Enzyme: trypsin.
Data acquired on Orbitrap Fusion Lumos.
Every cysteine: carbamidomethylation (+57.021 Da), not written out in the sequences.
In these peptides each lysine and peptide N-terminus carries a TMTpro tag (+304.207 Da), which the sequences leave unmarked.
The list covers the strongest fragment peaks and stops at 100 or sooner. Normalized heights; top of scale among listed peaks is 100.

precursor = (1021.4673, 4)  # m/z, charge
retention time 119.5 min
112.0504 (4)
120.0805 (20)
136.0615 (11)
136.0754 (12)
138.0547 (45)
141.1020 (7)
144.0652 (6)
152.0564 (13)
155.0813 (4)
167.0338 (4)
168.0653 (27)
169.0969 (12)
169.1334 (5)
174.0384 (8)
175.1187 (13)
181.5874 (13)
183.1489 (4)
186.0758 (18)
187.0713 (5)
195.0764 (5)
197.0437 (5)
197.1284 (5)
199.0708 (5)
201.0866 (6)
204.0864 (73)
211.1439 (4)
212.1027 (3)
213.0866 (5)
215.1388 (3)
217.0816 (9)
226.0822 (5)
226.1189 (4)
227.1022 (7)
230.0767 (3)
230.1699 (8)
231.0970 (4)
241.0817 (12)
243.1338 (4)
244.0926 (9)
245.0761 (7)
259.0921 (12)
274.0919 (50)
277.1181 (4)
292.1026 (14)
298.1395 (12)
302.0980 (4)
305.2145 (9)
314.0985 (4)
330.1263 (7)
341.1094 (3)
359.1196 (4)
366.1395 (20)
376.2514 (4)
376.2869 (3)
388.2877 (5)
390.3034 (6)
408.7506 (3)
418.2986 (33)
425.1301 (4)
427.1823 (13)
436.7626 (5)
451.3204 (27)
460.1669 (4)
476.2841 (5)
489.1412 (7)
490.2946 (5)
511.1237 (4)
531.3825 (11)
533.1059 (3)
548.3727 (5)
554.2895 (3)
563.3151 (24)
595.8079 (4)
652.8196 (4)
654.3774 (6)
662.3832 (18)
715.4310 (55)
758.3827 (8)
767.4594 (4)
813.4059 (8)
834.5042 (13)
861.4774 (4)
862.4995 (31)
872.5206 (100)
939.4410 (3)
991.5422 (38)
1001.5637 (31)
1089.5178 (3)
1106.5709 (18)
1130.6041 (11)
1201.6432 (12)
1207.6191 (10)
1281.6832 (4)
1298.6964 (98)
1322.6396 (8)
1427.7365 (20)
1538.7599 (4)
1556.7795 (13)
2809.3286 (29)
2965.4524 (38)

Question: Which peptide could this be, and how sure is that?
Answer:
  LIS[Phospho]DFEDTDGEGGAYTDNELEEPAEEPLVSSITR [0.99]

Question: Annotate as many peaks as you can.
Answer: {"immonium F": 120.0805, "immonium Y": 136.0754, "int PA-CO": 141.1020, "int PA": 169.0969, "y1": 175.1187, "int PL-CO": 183.1489, "int GE": 187.0713, "int IT-H2O": 197.1284, "int DT-H2O": 199.0708, "int AE": 201.0866, "int PL": 211.1439, "int IT": 215.1388, "int DT": 217.0816, "int NE-H2O": 226.0822, "int EP": 227.1022, "int DN": 230.0767, "int EE-CO": 231.0970, "int EE-H2O": 241.0817, "int EL": 243.1338, "int NE": 244.0926, "int ED": 245.0761, "int EE": 259.0921, "int FE": 277.1181, "int EPA": 298.1395, "int DGE": 302.0980, "intact tag": 305.2145, "int DNE-H2O": 341.1094, "int DNE": 359.1196, "a1": 390.3034, "b1": 418.2986, "int EEPA": 427.1823, "y8(2+)": 436.7626, "int TDNE": 460.1669, "y4": 476.2841, "b2": 531.3825, "y5": 563.3151, "y6": 662.3832, "b4-H3PO4": 715.4310, "b4": 813.4059, "b5-H3PO4": 862.4995, "y8": 872.5206, "b6-H3PO4": 991.5422, "y9": 1001.5637, "b6": 1089.5178, "b7-H3PO4": 1106.5709, "y10": 1130.6041, "y11": 1201.6432, "b8-H3PO4": 1207.6191, "y12": 1298.6964, "b9-H3PO4": 1322.6396, "y13": 1427.7365, "y14-H2O": 1538.7599, "y14": 1556.7795}

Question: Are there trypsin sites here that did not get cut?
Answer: None were missed.